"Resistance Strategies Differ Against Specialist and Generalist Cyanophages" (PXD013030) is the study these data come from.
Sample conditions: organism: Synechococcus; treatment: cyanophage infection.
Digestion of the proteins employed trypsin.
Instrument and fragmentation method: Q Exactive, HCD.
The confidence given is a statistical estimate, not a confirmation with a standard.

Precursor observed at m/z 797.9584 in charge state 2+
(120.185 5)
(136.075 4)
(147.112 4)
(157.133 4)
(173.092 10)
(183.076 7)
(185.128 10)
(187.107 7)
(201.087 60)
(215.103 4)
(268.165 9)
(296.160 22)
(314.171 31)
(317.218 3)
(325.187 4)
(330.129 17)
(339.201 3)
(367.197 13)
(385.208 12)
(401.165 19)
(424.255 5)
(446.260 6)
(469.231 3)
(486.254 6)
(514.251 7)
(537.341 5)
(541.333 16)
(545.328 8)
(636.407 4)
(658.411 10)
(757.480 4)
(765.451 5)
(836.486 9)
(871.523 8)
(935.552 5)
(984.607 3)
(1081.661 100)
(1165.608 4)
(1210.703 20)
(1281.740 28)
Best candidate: EAIAEPLNVIVEAVK (0.99)
Calculated mass: 1593.8978 Da | Bond coverage: 12 of 14 | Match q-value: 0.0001 | Precursor neutral mass: 1593.902 Da | Residues the ladder does not order: E1-A2, A13-V14
Assigned peaks: {"147.112": "y(1)", "317.218": "y(3)", "446.260": "y(4)", "545.328": "y(5)", "658.411": "y(6)", "757.480": "y(7)", "871.523": "y(8)", "984.607": "y(9)", "1081.661": "y(10)", "541.333": "y(10)²⁺", "1210.703": "y(11)", "1281.740": "y(12)", "201.087": "b(2)", "314.171": "b(3)", "385.208": "b(4)", "514.251": "b(5)", "183.076": "b(2)-H2O", "296.160": "b(3)-H2O", "367.197": "b(4)-H2O", "173.092": "a(2)", "486.254": "a(5)", "157.133": "AI-CO internal", "185.128": "AI internal", "325.187": "PLN internal", "424.255": "PLNV internal", "537.341": "PLNVI internal", "636.407": "PLNVIV internal"}